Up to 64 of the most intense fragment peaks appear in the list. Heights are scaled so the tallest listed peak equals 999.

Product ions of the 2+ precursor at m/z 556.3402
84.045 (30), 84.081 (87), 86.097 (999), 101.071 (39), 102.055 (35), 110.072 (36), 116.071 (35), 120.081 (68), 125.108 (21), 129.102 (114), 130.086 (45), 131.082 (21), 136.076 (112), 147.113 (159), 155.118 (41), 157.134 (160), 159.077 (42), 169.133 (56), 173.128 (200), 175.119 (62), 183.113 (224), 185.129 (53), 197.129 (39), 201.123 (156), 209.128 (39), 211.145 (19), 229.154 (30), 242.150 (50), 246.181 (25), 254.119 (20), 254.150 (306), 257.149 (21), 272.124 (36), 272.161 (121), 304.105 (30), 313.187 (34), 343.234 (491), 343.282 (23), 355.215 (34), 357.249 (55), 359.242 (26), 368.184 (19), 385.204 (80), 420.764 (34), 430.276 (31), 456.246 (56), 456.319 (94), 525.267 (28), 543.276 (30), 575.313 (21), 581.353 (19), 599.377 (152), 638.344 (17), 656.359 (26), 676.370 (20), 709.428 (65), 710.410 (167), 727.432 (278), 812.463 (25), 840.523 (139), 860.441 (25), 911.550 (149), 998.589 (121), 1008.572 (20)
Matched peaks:
147.113 → y1
357.249 → y3
599.377 → y5
727.432 → y6
840.523 → y7
420.764 → y7++
911.550 → y8
998.589 → y9
201.123 → b2
272.161 → b3
129.102 → y1-H2O
130.086 → y1-NH3
709.428 → y6-H2O
710.410 → y6-NH3
355.215 → y6-H2O++
183.113 → b2-H2O
254.150 → b3-H2O
173.128 → a2
131.082 → int SA-CO
157.134 → int AI-CO
159.077 → int SA
185.129 → int AI
211.145 → int LP
242.150 → int IQ
313.187 → int AIQ
84.045 → imm E-H2O
84.081 → imm K-NH3
86.097 → imm L/I
101.071 → imm Q
102.055 → imm E
Interpretation: LSAIQELPIK
How sure: firm
PTMs: none
Chemical formula: C51H90N12O15
Error: +0.9 ppm
Bonds covered: 7 of 9
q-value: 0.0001
Protein match: Transketolase (V1I91_11625, A0ABU7IV64)
Location: 447-456
Order not shown by the fragments: E6-L7, P8-I9

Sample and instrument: The sample was prepared from Maribacter sp. MAR_2009_72. Conditions of this sample: strain: MAR_2009_72 (DSM 29384); material: cells; medium: HaHa_100V with 0.3 g/L casamino acids; treatment: galactose; dose: 2 g/L; time: harvest at OD600 0.25. Digestion protease: trypsin. The measurements used Q Exactive HF as the mass spectrometer and HCD for fragmentation.